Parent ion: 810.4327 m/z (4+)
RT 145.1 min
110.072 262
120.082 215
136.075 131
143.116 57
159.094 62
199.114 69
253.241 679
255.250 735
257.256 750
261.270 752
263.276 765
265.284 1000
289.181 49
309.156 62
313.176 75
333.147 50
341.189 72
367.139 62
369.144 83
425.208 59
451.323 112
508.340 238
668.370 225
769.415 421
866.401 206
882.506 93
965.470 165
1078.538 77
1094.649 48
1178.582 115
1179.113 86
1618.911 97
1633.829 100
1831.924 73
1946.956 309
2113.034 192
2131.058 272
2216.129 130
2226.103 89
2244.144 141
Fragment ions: imm. H = 110.07, imm. F = 120.08, y1 = 451.32, y2 = 508.34, y3 = 668.37, y4 = 769.42, b5 = 866.40, y5 = 882.51, b6 = 965.47, b7 = 1078.54, b19 2+ = 1179.11, b12 = 1633.83, b14 = 1831.92, b15 = 1946.96, b17-H2O = 2113.03, b17 = 2131.06, a18 = 2216.13, b18-H2O = 2226.10, b18 = 2244.14
Peptide: [TMTpro]-C[Carbamidomethyl]SNEAVLVATFHPTDPSLLITC[Carbamidomethyl]GK[TMTpro] (very strong, 99%)
Modifications: a TMTpro tag on the N-terminus, carbamidomethylation on C1, carbamidomethylation on C22 and a TMTpro tag on K24
Calculated mass: 3237.7023 Da
Intensity explained: 37%
Bonds covered: 13 of 23
Precursor neutral mass: 3237.702 Da
Order not fixed by the main ion series: C1-A5, V8-H12, P13-T14, P16-S17

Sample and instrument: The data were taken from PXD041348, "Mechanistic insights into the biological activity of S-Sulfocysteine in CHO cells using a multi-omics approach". The biological source of the sample is Cricetulus griseus. Experimental condition: run type: fraction series; strain: CHO-K1 GS; material: cells; extract: tryptic peptides, high pH reversed-phase fraction; fraction: fraction 3. Protease used: trypsin. Acquisition instrument: timsTOF Pro.